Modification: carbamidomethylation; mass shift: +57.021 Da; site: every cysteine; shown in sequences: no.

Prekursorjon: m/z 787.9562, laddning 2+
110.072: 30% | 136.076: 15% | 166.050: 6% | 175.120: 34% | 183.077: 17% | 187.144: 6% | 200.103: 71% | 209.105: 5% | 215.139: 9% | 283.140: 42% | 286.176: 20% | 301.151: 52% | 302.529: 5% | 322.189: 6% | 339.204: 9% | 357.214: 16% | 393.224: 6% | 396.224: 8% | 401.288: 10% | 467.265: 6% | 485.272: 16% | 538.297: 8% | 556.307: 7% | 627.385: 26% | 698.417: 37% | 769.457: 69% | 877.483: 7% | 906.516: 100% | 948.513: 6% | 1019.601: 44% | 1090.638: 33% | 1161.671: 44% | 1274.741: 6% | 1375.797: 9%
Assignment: AQTLAALHAAPEILR (99%)
Chemical formula: C70H119N21O20 | Calculated monoisotopic mass: 1573.8940 Da | Precursor error: +2.4 ppm | Matched intensity: 96% | Backbone bonds with an ion: 11 of 14 | Neutral mass: 1573.898 Da
What each peak is:
110.072: 30% [imm H] | 136.076: 15% [?] | 166.050: 6% [?] | 175.120: 34% [y1] | 183.077: 17% [b2-NH3] | 187.144: 6% [internal-TL-CO] | 200.103: 71% [b2] | 209.105: 5% [internal-HA] | 215.139: 9% [internal-TL] | 283.140: 42% [b3-H2O] | 286.176: 20% [internal-TLA] | 301.151: 52% [b3] | 302.529: 5% [?] | 322.189: 6% [internal-ALH] | 339.204: 9% [?] | 357.214: 16% [internal-TLAA] | 393.224: 6% [internal-AALH] | 396.224: 8% [b4-H2O] | 401.288: 10% [y3] | 467.265: 6% [b5-H2O] | 485.272: 16% [b5] | 538.297: 8% [b6-H2O] | 556.307: 7% [b6] | 627.385: 26% [y5] | 698.417: 37% [y6] | 769.457: 69% [y7] | 877.483: 7% [b9] | 906.516: 100% [y8] | 948.513: 6% [b10] | 1019.601: 44% [y9] | 1090.638: 33% [y10] | 1161.671: 44% [y11] | 1274.741: 6% [y12] | 1375.797: 9% [y13]

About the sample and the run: The origin of the sample is Microbacterium sp. LEw-1055. Experimental condition: strain: Viu22. Digestion protease: trypsin. The measurements were made on Q Exactive HF.